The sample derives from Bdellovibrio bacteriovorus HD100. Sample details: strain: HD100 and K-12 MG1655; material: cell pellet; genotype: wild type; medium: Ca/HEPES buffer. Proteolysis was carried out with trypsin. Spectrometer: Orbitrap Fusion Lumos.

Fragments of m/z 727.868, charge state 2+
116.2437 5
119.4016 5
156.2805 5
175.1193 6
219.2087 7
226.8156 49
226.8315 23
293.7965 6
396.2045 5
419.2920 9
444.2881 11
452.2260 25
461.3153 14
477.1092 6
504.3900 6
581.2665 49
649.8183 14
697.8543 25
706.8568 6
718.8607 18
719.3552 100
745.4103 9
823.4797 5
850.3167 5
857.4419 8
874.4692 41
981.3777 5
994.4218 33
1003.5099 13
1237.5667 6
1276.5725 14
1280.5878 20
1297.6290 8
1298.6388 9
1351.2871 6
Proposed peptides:
* [TMTpro]-RPNSDEGYGR (prob. 0.90)
Modifications: a TMTpro tag on the N-terminus
Matched intensity: 53%
Cleavages seen: 4 of 9
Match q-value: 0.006
Source protein: Subtilisin-like serine protease (Bd2321, Q6MKR4)
Organism: Bdellovibrio bacteriovorus
Measured neutral mass: 1453.721 Da
Residues the ladder does not order: P2-D5, G7-G9
Peak annotations:
719.36 precursor-NH3²⁺
581.27 y5
874.47 b5
994.42 y9
452.23 y4
718.86 precursor-H2O²⁺
461.32 b1
1003.51 b6
857.44 b5-NH3
175.12 y1